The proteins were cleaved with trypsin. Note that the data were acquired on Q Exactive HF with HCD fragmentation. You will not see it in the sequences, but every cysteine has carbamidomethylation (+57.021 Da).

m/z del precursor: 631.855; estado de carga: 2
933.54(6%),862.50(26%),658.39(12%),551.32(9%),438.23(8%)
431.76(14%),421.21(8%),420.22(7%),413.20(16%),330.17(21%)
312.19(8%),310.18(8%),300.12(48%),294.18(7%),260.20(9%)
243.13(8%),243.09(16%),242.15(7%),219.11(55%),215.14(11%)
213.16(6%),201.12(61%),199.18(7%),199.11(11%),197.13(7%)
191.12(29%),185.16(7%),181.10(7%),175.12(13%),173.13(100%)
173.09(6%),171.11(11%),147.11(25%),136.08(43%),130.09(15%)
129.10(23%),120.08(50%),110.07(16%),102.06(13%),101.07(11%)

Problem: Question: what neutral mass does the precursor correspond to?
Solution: 1261.695 Da, from (m/z − 1.00728) × 2.

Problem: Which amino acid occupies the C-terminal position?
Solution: K (lysine).

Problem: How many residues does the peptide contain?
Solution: Its length is 11 residues.

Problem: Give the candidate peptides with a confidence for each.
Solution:
* SLEAPTLLQYK	99%

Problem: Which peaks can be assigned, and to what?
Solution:
101.07: imm. Q
102.06: imm. E
129.10: y1-H2O
130.09: y1-NH3
136.08: imm. Y
147.11: y1
171.11: internal-PT-CO
173.13: a2
181.10: internal-PT-H2O
197.13: internal-TL-H2O
199.11: internal-PT
201.12: b2
215.14: internal-TL
242.15: internal-LQ
243.13: internal-LE
294.18: internal-PTL-H2O
310.18: y2
312.19: internal-PTL
330.17: b3
420.22: y3-H2O
421.21: y3-NH3
431.76: y7 2+
438.23: y3
551.32: y4
862.50: y7
933.54: y8

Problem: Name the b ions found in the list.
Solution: b2 and b3.

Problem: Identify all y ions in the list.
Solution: y1, y2, y3, y4, y7 and y8.

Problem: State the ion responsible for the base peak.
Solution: The ion at m/z 173.13 is a2, corresponding to the first 2 residues (SL), charge 1+, minus CO.

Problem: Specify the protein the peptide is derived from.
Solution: Phosphatidylinositol glycan, class T (pigt-1, Q19518, Caenorhabditis elegans), residues 374 to 384.